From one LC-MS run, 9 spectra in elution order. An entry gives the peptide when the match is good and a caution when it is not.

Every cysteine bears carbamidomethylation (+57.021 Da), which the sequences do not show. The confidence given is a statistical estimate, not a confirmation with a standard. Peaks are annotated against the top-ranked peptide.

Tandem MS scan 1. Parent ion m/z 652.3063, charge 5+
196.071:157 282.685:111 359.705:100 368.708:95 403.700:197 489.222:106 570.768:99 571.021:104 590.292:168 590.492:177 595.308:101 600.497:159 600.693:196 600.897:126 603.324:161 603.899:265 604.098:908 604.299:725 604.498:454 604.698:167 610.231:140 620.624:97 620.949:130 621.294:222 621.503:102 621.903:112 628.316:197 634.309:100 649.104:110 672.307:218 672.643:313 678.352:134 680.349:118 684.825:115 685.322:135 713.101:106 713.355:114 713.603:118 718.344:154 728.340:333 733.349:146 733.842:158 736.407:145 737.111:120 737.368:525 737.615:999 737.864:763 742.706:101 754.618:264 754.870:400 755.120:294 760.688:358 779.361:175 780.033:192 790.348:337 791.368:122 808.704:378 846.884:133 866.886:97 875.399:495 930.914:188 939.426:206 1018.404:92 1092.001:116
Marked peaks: y5 = 610.231; y9 = 1018.404; y13³⁺ = 489.222; y15²⁺ +GG = 790.348; y16²⁺ +L = 846.884; y17²⁺ +G = 875.399; y18²⁺ +Q = 939.426; y19³⁺ +H = 672.307; y21²⁺ +PA = 1092.001; y21³⁺ = 728.340; y22³⁺ +P = 760.688; y24³⁺ +SG = 808.704; y17-NH3²⁺ = 866.886; y18-NH3²⁺ = 930.914; b8-H3PO4 = 736.407; b8-H3PO4²⁺ = 368.708; y19³⁺ isotope = 672.643
Candidate sequences:
1) GSS(ph)PIRGVSGPPAHQGLGGPGHRPSSHCGMDK, 70%
2) GS(ph)SPIRGVSGPPAHQGLGGPGHRPSSHCGMDK, 20%
Observed mass: 3256.495 Da

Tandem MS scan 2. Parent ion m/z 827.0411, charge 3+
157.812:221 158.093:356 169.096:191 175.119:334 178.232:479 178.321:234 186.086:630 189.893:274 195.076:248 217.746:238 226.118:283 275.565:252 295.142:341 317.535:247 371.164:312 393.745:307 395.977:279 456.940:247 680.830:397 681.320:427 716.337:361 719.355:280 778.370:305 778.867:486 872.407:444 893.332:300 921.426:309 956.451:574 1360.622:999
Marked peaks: y1 +R = 175.119; y12 = 1360.622; y13²⁺ +A = 716.337; y16²⁺ +PQS = 872.407; b2 +NA = 186.086; b4 +GQ = 371.164; y18-H3PO4²⁺ = 956.451; a2 = 158.093; int(AP) = 169.096; int(PQ) = 226.118
Candidate sequences:
1) NAGQVVS(ph)PQSAPACAENKNDVSR, 90%
Formula: C96H160N33O40PS
Error: +2.3 ppm
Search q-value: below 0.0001
Observed mass: 2478.101 Da

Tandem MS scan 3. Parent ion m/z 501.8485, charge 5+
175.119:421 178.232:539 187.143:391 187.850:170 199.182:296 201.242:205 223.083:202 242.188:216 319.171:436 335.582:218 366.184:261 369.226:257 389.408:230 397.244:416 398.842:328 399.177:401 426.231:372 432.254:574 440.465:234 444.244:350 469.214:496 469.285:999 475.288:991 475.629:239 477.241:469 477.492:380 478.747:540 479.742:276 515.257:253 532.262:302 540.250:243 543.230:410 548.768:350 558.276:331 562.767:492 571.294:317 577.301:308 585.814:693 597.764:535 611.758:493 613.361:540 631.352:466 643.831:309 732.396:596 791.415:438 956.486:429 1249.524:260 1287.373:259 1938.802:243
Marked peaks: y1 +R = 175.119; y3 +GS = 319.171; y4 +I = 432.254; y6 +QA = 631.352; y7 +T = 732.396; y9 +SH = 956.486; y9²⁺ = 478.747; y11²⁺ +TI = 585.814; b9²⁺ = 543.230; b10²⁺ +H = 611.758; y8-H2O²⁺ = 426.231; y11-NH3²⁺ = 577.301; b4-H3PO4 = 469.214; b10-H3PO4²⁺ = 562.767
Candidate sequences:
1) DRQS(ph)PLHGNHITISHTQAIGSR, 90%
Formula: C101H166N37O36P
Error: +1.1 ppm
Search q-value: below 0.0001
Observed mass: 2504.206 Da

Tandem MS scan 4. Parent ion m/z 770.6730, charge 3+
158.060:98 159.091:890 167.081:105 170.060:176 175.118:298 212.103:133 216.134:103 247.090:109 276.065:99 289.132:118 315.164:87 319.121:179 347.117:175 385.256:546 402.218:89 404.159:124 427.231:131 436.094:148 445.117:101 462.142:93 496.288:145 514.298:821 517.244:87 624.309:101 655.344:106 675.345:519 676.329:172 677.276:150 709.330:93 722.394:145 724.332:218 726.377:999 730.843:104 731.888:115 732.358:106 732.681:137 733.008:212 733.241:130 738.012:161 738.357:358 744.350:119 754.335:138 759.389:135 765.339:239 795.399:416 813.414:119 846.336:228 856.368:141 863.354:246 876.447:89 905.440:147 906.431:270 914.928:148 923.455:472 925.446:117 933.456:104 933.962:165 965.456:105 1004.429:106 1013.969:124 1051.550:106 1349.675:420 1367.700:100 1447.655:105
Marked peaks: y1 +R = 175.118; y3 +PL = 385.256; y4 +E = 514.298; y5²⁺ +D = 315.164; y6 +P = 726.377; y12 = 1447.655; y12²⁺ = 724.332; b2 +WC = 347.117; b3 +D = 462.142; b6 +CKL = 863.354; y4-H2O = 496.288; y7-H3PO4 = 795.399; y8-H3PO4 = 923.455; y9-H3PO4 = 1051.550; y12-H3PO4 = 1349.675; y12-H3PO4²⁺ = 675.345; y13-H3PO4²⁺ = 731.888; y16-H3PO4²⁺ = 933.456; b5-NH3 = 733.241; a2 = 319.121; parent-H3PO4³⁺ = 738.012; int(PN) = 212.103; int(SK) = 216.134; int(CD) = 276.065; int(CK) = 289.132; int(CKL) = 402.218; int(DCK) = 404.159; int(PNSK) = 427.231; int(CDC) = 436.094; int(DCKL) = 517.244; Imm-W = 159.091; y16-H3PO4²⁺ isotope = 933.962
Candidate sequences:
1) WCDCKLPNSKQS(ph)PDEPLR, 99%
Formula: C94H149N28O34PS2
Error: +0.1 ppm
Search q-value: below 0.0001
Observed mass: 2308.997 Da

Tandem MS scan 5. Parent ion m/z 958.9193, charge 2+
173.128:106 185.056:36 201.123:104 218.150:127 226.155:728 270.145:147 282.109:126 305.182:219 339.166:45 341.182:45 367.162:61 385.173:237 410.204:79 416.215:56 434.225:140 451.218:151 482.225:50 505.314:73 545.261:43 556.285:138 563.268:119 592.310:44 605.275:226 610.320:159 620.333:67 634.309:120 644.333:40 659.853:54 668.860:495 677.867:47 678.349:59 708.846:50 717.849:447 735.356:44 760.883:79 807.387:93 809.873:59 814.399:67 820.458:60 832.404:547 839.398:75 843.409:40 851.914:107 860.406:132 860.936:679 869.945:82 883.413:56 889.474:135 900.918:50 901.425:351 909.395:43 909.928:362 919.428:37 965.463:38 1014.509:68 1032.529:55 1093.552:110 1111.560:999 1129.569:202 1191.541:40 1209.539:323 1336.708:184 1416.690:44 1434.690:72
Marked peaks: y2 +AK = 218.150; y3 +S = 305.182; y4 +E = 434.225; y5 +E = 563.268; y6 +A = 634.309; y7 +T = 735.356; y8 +P = 832.404; y11 +PLS(ph) = 1209.539; y11²⁺ = 605.275; y13 +PK = 1434.690; y13²⁺ = 717.849; b2 +SL = 201.123; y4-H2O = 416.215; y5-H2O = 545.261; y8-H2O = 814.399; y9-H3PO4²⁺ = 451.218; y10-H3PO4 = 1014.509; y11-H3PO4 = 1111.560; y11-H2O = 1191.541; y11-H3PO4²⁺ = 556.285; y12-H3PO4²⁺ = 620.333; y13-H3PO4 = 1336.708; y13-H2O = 1416.690; y13-H3PO4²⁺ = 668.860; y13-H2O²⁺ = 708.846; y15-H3PO4²⁺ = 809.873; b3-H3PO4 = 270.145; b4-H3PO4 = 385.173; b5-H3PO4 = 482.225; b6-H3PO4 = 610.320; b8-H3PO4 = 820.458; a2 = 173.128; parent-H3PO4²⁺ = 909.928; int(PK) = 226.155; int(DPK) = 341.182
Candidate sequences:
1) SLS(ph)DPKPLS(ph)PTAEESAK, 98%
Formula: C75H127N19O35P2
Error: +1.2 ppm
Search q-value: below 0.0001
Observed mass: 1915.824 Da

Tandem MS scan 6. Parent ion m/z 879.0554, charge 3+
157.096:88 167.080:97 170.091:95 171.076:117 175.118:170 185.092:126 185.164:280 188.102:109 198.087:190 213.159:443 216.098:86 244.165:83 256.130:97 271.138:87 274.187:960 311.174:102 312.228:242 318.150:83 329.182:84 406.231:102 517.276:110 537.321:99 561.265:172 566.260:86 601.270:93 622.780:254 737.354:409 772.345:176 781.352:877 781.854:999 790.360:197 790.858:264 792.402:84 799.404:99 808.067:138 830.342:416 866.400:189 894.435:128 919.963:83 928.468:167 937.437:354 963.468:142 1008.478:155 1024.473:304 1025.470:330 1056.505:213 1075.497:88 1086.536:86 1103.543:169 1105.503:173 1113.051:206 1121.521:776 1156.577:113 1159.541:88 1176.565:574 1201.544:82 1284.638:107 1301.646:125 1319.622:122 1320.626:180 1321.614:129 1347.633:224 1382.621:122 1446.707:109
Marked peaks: y1 +R = 175.118; y2 +V = 274.187; y4 +QD = 517.276; y6 +GY = 737.354; y7 +E = 866.400; y8 +A = 937.437; y9 +S = 1024.473; y10 +P = 1121.521; y10²⁺ = 561.265; y12 +PT = 1319.622; b2 +QS = 216.098; b3 +L = 329.182; y17-H3PO4²⁺ = 928.468; b2-H2O = 198.087; b3-H2O = 311.174; b10-H2O²⁺ = 566.260; a2 = 188.102; int(PSA) = 256.130; y9 isotope = 1025.470; y12 isotope = 1320.626
Candidate sequences:
1) QSLGES(ph)PRTLS(ph)PTPSAEGYQDVR, 75%
2) QSLGES(ph)PRT(ph)LSPTPSAEGYQDVR, 20%
Observed mass: 2634.144 Da
Likely interfering peptide: VIVVGNPANTNCLTASK (2+), giving b2 = 213.159; b3 = 312.228; y4 = 406.231; y8 = 894.435; y9 = 1008.478; y11 = 1176.565; y13 = 1347.633; y14 = 1446.707

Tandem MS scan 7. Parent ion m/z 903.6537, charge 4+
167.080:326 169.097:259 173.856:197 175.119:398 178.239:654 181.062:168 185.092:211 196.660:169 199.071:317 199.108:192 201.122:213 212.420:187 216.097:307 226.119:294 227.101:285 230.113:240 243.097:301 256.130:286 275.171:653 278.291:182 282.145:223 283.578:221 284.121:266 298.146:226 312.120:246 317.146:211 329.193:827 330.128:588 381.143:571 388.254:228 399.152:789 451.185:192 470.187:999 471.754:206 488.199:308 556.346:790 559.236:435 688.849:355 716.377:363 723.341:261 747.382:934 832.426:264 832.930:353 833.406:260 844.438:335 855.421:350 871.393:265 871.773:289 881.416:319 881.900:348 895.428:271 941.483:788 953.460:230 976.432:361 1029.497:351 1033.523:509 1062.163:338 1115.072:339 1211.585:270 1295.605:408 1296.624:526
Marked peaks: y3 +GAK = 275.171; y4 +L = 388.254; y6 +PA = 556.346; y7 +C = 716.377; y9 +GA = 844.438; y10 +P = 941.483; b2 +(ac)-AE = 243.097; b3 +S = 330.128; b5 +SA = 488.199; b6 +A = 559.236; y2-NH3 = 201.122; y16-H3PO4 = 1295.605; y20-H3PO4²⁺ = 832.426; b3-H2O = 312.120; b4-H2O = 399.152; b5-H2O = 470.187; int(SGA) = 216.097; int(PGA) = 226.119; int(SAA) = 230.113; int(PSA) = 256.130; int(TQS) = 317.146; y20-H3PO4²⁺ isotope = 832.930
Candidate sequences:
1) (ac)-AESSAATQSPSVSSSSSGAEPSALGGGGGS(ph)PGACPALGAK, 50%
2) (ac)-AESSAATQS(ph)PSVSSSSSGAEPSALGGGGGSPGACPALGAK, 30%
3) anything else, 20%
Observed mass: 3610.586 Da

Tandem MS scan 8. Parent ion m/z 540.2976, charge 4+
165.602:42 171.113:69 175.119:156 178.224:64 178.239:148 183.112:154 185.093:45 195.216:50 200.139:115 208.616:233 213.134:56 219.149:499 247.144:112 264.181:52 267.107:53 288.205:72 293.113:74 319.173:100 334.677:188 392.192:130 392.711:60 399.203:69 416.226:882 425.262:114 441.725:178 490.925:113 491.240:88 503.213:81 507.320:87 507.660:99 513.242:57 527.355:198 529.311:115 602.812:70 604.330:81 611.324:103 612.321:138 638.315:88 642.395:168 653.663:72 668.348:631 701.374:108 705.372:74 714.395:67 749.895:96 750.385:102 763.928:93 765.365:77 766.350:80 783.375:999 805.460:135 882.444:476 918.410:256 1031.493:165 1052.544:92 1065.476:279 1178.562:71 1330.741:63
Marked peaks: y1 +R = 175.119; y3 +SG = 319.173; y4 +P = 416.226; y4²⁺ = 208.616; y5 +L = 529.311; y6 +L = 642.395; y7 +Y = 805.460; y4-NH3 = 399.203; b4-NH3 = 503.213; b12-H2O²⁺ = 749.895; b12-NH3²⁺ = 750.385; a2 = 200.139
Candidate sequences:
1) QVEYLVNEKHIYLLPSGR, 90%
Formula: C99H156N26O28
Error: +1.4 ppm
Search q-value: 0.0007
Observed mass: 2157.161 Da
Likely interfering peptide: VFFVHEGYQGLVDGGEHIR (4+), giving b2 = 247.144; y2 = 288.205; y3 = 425.262; y5 = 611.324; y6 = 668.348; y7 = 783.375; y8 = 882.444; y10 = 1052.544

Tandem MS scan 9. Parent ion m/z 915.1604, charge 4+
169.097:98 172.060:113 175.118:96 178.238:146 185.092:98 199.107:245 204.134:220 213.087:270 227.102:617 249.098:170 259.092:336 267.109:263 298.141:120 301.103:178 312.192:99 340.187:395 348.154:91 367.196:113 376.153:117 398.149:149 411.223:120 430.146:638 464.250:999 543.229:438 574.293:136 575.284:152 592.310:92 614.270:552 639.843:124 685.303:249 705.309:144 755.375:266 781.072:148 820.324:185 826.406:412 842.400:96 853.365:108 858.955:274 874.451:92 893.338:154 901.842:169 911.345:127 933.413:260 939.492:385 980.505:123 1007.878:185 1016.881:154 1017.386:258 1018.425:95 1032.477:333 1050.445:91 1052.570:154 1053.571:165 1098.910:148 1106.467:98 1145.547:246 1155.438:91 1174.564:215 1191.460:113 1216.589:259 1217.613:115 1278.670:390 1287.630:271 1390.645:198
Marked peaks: y2 +GK = 204.134; y3 +Y = 367.196; y4 +P = 464.250; y5 +Q = 592.310; y6 +Y = 755.375; y7 +A = 826.406; y8 +I = 939.492; y9 +I = 1052.570; y11 +PE = 1278.670; y11²⁺ = 639.843; b2 +EH = 267.109; b3 +M = 398.149; b14²⁺ = 820.324; b17²⁺ +T(ph)PD = 1016.881; y5-NH3 = 575.284; b2-H2O = 249.098; b15-H2O²⁺ = 901.842; b17-H2O²⁺ = 1007.878; int(APE) = 298.141; int(PEI) = 340.187; int(IAPE) = 411.223; b17²⁺ isotope = 1017.386; y9 isotope = 1053.571
Candidate sequences:
1) EHMM(ox)DGVTTRTFCGT(ph)PDYIAPEIIAYQPYGK, 50%
2) EHMM(ox)DGVT(ph)TRTFCGTPDYIAPEIIAYQPYGK, 10%
3) EHMM(ox)DGVTT(ph)RTFCGTPDYIAPEIIAYQPYGK, 10%
4) EHMM(ox)DGVTTRT(ph)FCGTPDYIAPEIIAYQPYGK, 10%
5) anything else, 20%
Observed mass: 3656.612 Da

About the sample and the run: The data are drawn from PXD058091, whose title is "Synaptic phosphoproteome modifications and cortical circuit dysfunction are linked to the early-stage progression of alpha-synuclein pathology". The sample is from Mus musculus. Sample conditions: strain: C57; material: sensorimotor cortex homogenate; treatment: alpha-synuclein preformed fibrils; time: 3 months post-injection; extract: phosphopeptide enrichment (PolyMAC). The protein sample was treated with trypsin for digestion. Setup: Orbitrap Fusion Lumos, HCD.